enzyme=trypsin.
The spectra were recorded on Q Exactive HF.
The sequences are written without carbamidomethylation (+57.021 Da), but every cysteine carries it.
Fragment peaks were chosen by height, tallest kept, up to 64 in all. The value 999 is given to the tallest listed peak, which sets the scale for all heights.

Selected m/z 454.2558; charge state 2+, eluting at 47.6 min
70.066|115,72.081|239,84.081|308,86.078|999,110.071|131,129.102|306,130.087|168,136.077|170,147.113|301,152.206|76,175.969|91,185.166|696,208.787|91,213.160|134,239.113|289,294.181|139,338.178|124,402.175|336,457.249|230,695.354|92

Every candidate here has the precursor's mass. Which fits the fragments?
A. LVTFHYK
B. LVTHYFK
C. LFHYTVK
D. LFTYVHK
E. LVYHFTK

Option B, LVTHYFK.

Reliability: 99%
Marked peaks: {"147.113": "y1", "294.181": "y2", "457.249": "y3", "695.354": "y5", "213.160": "b2", "129.102": "y1-H2O", "130.087": "y1-NH3", "185.166": "a2", "239.113": "internal TH", "402.175": "internal THY", "72.081": "imm. V", "84.081": "imm. K-NH3", "110.071": "imm. H", "136.077": "imm. Y"}